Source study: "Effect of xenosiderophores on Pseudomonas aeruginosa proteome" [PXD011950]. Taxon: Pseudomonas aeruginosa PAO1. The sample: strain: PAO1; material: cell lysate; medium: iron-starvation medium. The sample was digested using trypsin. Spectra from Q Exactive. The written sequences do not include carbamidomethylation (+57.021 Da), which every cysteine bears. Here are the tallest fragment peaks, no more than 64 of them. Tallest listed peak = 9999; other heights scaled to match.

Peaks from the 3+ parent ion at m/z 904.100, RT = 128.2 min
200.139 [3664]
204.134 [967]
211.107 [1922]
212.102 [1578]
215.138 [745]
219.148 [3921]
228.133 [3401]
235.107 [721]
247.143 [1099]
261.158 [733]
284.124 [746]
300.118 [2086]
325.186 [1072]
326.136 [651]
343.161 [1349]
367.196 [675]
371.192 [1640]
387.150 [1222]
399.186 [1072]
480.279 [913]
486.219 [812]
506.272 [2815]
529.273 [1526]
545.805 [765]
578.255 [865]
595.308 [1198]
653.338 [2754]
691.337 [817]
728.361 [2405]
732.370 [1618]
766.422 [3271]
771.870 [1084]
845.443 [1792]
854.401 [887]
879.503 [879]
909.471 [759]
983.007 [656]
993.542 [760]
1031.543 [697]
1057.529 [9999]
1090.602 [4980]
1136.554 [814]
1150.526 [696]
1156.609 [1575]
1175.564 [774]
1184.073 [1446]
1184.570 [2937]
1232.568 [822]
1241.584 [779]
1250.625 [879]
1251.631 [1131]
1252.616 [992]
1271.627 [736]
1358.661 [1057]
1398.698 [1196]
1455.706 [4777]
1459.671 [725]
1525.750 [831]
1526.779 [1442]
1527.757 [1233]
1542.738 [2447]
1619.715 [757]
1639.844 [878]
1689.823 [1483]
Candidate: VFDDGSWTLFSPSDVPDLHDLYGK (probable, 90%)
Elemental formula: C125H176N28O40
Intensity explained: 48%
Source protein: Ribonucleoside-diphosphate reductase (nrdA, Q9I4I1)
Organism: Pseudomonas aeruginosa
Observed mass: 2709.278 Da
Fragment matches:
y2	204.134
internal TL	215.138
a2	219.148
internal FS	235.107
b2	247.143
internal LF	261.158
internal PSD	300.118
y3	367.196
internal SPSD	387.150
internal PSDV	399.186
y4	480.279
y9^2+	529.273
internal PDLHD	578.255
y5	595.308
internal PDLHDL	691.337
y13^2+	728.361
y6	732.370
y14^2+	771.870
y7	845.443
y9	1057.529
b10-18	1150.526
y10	1156.609
y22^2+	1232.568
y11	1271.627
y12	1358.661
y13	1455.706
y14	1542.738
y15	1689.823
Probably mixed in: NLDPSSMSHTLGAFCPNILFPYAR, 3+, precursor 903.44. Ions: b2 228.133, b3 343.161, y4 506.272, y5 653.338, y6 766.422, y7 879.503, y9 1090.602, y13 1525.750